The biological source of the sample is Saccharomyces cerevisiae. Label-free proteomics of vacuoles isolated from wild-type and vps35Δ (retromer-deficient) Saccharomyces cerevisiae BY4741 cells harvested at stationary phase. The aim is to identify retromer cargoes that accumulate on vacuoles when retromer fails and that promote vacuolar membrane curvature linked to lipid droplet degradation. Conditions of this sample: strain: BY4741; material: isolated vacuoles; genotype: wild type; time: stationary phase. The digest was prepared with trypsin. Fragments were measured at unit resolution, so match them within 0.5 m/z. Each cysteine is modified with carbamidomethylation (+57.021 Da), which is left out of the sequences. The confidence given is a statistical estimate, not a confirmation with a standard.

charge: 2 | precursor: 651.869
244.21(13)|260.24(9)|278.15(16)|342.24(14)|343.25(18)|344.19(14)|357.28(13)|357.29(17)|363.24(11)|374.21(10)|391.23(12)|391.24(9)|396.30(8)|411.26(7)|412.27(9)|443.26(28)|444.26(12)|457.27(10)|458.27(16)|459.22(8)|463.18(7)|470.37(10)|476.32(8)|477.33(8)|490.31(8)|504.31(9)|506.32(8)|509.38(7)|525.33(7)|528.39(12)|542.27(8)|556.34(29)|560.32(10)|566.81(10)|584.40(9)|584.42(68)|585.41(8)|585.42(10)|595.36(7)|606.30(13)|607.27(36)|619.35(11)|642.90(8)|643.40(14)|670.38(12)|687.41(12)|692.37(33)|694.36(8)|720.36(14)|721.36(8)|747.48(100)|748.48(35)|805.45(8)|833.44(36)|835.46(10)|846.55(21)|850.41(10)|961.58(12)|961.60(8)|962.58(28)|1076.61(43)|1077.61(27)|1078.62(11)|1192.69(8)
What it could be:
* IIDDVYGGILPK (prob. 0.99)
Modified residues: none
Molecular formula: C61H99N13O18
Intensity explained: 48%
Source protein: FAS1 domain-containing protein YLR001C (YLR001C, Q07895)
Organism: Saccharomyces cerevisiae
Cleavage: one end was not made by the enzyme
Order taken from the database: P11-K12
Identified fragments:
ion	m/z
y2	244.21
b3	342.24
y3	357.29
y7^2	374.21
b4	457.27
y4	470.37
y5-H2O	509.38
a5	528.39
b5	556.34
y6	584.42
y6 isotope	585.41
y11^2	595.36
parent-H2O^2	642.90
y7	747.48
y7 isotope	748.48
a8	805.45
b8	833.44
y8	846.55
y9	961.58
y10	1076.61
y10 isotope	1077.61